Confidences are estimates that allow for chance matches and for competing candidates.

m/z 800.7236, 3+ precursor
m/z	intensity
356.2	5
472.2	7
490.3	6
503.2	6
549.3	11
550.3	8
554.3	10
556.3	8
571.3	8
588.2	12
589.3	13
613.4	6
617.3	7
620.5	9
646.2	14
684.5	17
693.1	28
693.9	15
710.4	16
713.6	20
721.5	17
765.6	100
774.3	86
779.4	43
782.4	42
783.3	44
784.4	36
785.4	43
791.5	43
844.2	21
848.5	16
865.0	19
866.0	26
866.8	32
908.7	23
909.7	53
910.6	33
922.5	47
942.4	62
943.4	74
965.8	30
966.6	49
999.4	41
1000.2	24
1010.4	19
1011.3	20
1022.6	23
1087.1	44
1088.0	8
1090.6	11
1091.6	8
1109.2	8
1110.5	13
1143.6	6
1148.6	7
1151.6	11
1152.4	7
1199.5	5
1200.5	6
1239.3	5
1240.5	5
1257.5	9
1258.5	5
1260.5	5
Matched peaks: none
Peptide call: no peptide assigned
Precursor neutral mass: 2399.149 Da

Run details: The material is from Homo sapiens. Sample conditions: strain: 293T; material: cell lysate; extract: streptavidin affinity purification. The digest was prepared with trypsin. Instrument = LTQ Orbitrap Velos. Fragments were measured at unit resolution, so match them within 0.5 m/z.